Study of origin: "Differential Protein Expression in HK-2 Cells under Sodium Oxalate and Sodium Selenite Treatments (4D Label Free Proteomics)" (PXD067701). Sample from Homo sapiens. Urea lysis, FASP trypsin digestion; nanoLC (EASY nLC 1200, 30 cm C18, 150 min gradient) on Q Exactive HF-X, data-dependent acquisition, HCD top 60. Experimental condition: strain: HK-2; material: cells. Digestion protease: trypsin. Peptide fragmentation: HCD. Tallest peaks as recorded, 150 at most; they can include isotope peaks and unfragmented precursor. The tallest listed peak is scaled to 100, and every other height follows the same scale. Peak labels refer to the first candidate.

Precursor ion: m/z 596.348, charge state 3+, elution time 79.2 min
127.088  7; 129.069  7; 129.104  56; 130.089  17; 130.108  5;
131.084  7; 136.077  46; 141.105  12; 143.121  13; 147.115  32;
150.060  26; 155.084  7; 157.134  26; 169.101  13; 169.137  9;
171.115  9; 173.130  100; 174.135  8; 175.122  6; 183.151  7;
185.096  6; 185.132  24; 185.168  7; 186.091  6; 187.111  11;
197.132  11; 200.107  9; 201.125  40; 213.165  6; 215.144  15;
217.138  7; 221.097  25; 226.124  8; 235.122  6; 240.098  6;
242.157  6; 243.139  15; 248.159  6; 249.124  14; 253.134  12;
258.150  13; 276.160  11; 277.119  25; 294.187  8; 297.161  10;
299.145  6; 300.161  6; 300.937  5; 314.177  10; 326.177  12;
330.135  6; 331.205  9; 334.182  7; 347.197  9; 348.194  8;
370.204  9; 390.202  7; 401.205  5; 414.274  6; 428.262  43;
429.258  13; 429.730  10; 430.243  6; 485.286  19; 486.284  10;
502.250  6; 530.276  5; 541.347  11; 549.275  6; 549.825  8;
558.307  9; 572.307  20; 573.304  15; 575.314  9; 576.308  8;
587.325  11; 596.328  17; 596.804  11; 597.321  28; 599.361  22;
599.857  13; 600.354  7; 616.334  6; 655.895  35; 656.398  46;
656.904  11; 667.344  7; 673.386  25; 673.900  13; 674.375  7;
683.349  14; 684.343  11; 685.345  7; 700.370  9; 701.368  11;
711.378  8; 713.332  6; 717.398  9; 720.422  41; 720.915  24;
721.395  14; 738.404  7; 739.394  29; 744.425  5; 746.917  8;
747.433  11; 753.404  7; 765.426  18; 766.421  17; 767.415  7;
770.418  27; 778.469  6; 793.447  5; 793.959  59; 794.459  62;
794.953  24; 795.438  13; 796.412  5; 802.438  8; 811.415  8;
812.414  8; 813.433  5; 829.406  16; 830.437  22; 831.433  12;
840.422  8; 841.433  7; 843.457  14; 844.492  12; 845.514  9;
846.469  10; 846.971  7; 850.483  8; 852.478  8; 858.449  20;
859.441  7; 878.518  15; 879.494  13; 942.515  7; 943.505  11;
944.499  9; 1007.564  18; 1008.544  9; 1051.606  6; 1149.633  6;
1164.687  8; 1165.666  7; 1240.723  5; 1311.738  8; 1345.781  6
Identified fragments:
y1-H2O+: 129.104
y1-NH3+: 130.089
y1-H2O+ 13C: 130.108
y1+: 147.115
a2+: 173.130
a2+ 13C: 174.135
b2+: 201.125
y2-H2O+: 258.150
y2+: 276.160
y6-H2O++: 314.177
y3+: 347.197
b3+: 348.194
y10++: 549.825
b5-H2O+: 572.307
y11++: 599.361
y11++ 13C: 599.857
y11++ 13C2: 600.354
y12++: 655.895
y12++ 13C: 656.398
y12++ 13C2: 656.904
y13++: 720.422
b14-H2O++: 747.433
y14++: 793.959
y14++ 13C: 794.459
y8+: 843.457
y15++: 850.483
Peptide call: SLFEIVVRPTGQLAEK 99%
Formula: C81H135N21O24
Matched intensity: 32%
Cleavages seen: 10 of 15
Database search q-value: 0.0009
Protein match: Zinc finger CCCH domain-containing protein 4 (ZC3H4, Q9UPT8)
Protein positions: 582-597
Species: Homo sapiens
Precursor neutral mass: 1786.022 Da
Cleavage: one end was not made by the enzyme